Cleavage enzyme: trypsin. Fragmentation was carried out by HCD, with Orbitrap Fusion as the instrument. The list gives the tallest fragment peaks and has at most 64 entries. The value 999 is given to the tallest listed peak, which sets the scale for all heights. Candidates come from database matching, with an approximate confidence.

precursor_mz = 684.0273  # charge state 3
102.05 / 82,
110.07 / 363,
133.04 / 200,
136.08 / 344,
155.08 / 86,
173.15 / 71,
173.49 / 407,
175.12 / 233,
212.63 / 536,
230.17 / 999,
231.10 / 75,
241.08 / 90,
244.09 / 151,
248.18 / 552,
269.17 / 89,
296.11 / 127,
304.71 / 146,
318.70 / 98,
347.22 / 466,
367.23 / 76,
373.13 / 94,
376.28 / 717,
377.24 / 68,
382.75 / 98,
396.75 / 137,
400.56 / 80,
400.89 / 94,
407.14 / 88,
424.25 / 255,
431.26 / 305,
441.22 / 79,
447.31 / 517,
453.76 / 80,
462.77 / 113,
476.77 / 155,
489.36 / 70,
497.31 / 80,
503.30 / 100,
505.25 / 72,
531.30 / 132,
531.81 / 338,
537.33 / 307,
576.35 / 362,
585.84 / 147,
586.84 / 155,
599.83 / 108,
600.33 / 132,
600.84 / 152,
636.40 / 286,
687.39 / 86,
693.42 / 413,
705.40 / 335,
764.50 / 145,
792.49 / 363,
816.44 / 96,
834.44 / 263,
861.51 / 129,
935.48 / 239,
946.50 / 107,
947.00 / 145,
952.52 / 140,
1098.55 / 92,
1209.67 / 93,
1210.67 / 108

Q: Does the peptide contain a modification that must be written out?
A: Yes, a TMT 6/10/11-plex tag on the N-terminus, carbamidomethylation on H1, carbamidomethylation on C6 and a TMT 6/10/11-plex tag on K13.

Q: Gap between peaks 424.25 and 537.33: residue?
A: For a gap of 113.08, the match is leucine or isoleucine (L/I), with residue mass 113.08.

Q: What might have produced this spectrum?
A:
1) [TMT6plex]-H[Carbamidomethyl]LVGVC[Carbamidomethyl]YTEEEAK[TMT6plex], probability 0.90

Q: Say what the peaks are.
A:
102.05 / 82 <immonium E>,
110.07 / 363 <immonium H>,
133.04 / 200 <immonium C(cam)>,
136.08 / 344 <immonium Y>,
155.08 / 86 <n/a>,
173.15 / 71 <n/a>,
173.49 / 407 <n/a>,
175.12 / 233 <n/a>,
212.63 / 536 <b1++>,
230.17 / 999 <tag ion>,
231.10 / 75 <internal TE>,
241.08 / 90 <n/a>,
244.09 / 151 <n/a>,
248.18 / 552 <n/a>,
269.17 / 89 <b2++>,
296.11 / 127 <n/a>,
304.71 / 146 <n/a>,
318.70 / 98 <b3++>,
347.22 / 466 <b4++>,
367.23 / 76 <n/a>,
373.13 / 94 <n/a>,
376.28 / 717 <y1>,
377.24 / 68 <n/a>,
382.75 / 98 <n/a>,
396.75 / 137 <b5++>,
400.56 / 80 <n/a>,
400.89 / 94 <n/a>,
407.14 / 88 <n/a>,
424.25 / 255 <b1>,
431.26 / 305 <n/a>,
441.22 / 79 <n/a>,
447.31 / 517 <y2>,
453.76 / 80 <n/a>,
462.77 / 113 <n/a>,
476.77 / 155 <b6++>,
489.36 / 70 <n/a>,
497.31 / 80 <n/a>,
503.30 / 100 <n/a>,
505.25 / 72 <y11+++>,
531.30 / 132 <n/a>,
531.81 / 338 <n/a>,
537.33 / 307 <b2>,
576.35 / 362 <y3>,
585.84 / 147 <n/a>,
586.84 / 155 <n/a>,
599.83 / 108 <n/a>,
600.33 / 132 <n/a>,
600.84 / 152 <n/a>,
636.40 / 286 <b3>,
687.39 / 86 <y4-H2O>,
693.42 / 413 <b4>,
705.40 / 335 <y4>,
764.50 / 145 <a5>,
792.49 / 363 <b5>,
816.44 / 96 <n/a>,
834.44 / 263 <y5>,
861.51 / 129 <n/a>,
935.48 / 239 <y6>,
946.50 / 107 <n/a>,
947.00 / 145 <n/a>,
952.52 / 140 <b6>,
1098.55 / 92 <y7>,
1209.67 / 93 <n/a>,
1210.67 / 108 <n/a>